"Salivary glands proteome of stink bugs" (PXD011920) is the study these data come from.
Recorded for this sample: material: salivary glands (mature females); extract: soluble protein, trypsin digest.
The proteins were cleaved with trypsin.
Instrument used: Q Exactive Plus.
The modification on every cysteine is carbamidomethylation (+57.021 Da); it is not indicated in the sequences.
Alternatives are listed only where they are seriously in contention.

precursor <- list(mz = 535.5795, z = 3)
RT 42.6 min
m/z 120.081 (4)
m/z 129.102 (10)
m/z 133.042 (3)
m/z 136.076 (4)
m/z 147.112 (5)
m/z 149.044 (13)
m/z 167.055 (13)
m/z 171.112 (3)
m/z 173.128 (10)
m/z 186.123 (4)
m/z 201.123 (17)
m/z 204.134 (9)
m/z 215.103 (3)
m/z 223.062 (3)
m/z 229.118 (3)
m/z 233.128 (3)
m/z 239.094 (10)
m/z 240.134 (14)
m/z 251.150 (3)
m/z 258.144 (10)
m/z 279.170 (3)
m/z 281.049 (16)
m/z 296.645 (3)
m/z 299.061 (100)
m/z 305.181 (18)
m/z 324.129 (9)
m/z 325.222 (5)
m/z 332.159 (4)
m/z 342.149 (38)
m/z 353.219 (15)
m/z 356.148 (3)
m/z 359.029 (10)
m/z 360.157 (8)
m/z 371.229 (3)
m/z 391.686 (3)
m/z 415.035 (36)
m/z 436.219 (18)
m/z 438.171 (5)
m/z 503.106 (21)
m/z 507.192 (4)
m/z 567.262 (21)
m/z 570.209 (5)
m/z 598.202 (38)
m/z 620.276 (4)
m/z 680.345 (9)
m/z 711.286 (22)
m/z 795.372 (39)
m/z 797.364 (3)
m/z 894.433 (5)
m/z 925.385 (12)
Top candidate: DAHNCLVDLMMTGK
Estimated probability: 99%
Modified residues: only the fixed ones; Matched intensity: 40%; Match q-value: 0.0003; Residues the ladder does not order: D1-H3
Matched peaks:
m/z 120.081 (4) ?
m/z 129.102 (10) y1-H2O
m/z 133.042 (3) immonium C(cam)
m/z 136.076 (4) ?
m/z 147.112 (5) y1
m/z 149.044 (13) ?
m/z 167.055 (13) ?
m/z 171.112 (3) ?
m/z 173.128 (10) ?
m/z 186.123 (4) y2-H2O
m/z 201.123 (17) ?
m/z 204.134 (9) y2
m/z 215.103 (3) ?
m/z 223.062 (3) ?
m/z 229.118 (3) ?
m/z 233.128 (3) ?
m/z 239.094 (10) ?
m/z 240.134 (14) ?
m/z 251.150 (3) ?
m/z 258.144 (10) ?
m/z 279.170 (3) ?
m/z 281.049 (16) ?
m/z 296.645 (3) ?
m/z 299.061 (100) ?
m/z 305.181 (18) y3
m/z 324.129 (9) b3
m/z 325.222 (5) ?
m/z 332.159 (4) y6-NH3++
m/z 342.149 (38) ?
m/z 353.219 (15) ?
m/z 356.148 (3) b6++
m/z 359.029 (10) ?
m/z 360.157 (8) internal DLM
m/z 371.229 (3) ?
m/z 391.686 (3) ?
m/z 415.035 (36) ?
m/z 436.219 (18) y4
m/z 438.171 (5) b4
m/z 503.106 (21) ?
m/z 507.192 (4) ?
m/z 567.262 (21) y5
m/z 570.209 (5) a5
m/z 598.202 (38) b5
m/z 620.276 (4) ?
m/z 680.345 (9) y6
m/z 711.286 (22) b6
m/z 795.372 (39) y7
m/z 797.364 (3) ?
m/z 894.433 (5) y8
m/z 925.385 (12) b8